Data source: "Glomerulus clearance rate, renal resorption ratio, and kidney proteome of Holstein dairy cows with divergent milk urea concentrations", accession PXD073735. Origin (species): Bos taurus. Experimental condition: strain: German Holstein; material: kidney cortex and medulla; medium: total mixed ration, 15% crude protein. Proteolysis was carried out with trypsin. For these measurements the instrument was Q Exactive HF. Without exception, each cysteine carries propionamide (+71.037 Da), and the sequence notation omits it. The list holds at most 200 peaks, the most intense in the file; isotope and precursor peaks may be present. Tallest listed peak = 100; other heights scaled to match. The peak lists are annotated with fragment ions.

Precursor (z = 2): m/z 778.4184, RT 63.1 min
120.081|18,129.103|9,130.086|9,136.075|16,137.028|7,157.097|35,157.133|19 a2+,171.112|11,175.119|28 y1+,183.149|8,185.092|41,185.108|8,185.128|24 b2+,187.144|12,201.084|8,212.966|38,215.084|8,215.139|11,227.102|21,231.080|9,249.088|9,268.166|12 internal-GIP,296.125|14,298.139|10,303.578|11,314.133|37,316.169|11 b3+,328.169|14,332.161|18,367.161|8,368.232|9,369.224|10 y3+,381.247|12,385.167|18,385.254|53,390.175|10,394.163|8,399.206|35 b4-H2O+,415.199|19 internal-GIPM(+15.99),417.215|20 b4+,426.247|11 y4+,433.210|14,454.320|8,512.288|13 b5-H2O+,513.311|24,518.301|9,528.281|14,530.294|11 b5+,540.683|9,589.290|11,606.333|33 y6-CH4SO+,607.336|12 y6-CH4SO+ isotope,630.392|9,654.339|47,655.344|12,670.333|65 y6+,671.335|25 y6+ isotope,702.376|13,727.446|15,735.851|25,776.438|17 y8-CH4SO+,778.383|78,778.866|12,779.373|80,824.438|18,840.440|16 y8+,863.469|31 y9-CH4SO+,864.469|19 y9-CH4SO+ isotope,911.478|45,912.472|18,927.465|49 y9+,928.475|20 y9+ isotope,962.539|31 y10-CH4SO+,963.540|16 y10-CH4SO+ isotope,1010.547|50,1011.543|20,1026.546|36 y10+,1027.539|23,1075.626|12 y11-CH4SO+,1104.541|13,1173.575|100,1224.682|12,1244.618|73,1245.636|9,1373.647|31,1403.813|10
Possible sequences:
- AIMTLVSGIPM(+15.99)GPPR (prob. 0.50)
- AIM(+15.99)TLVSGIPMGPPR (prob. 0.50)
The fragments leave the site open.
Organism: Bos taurus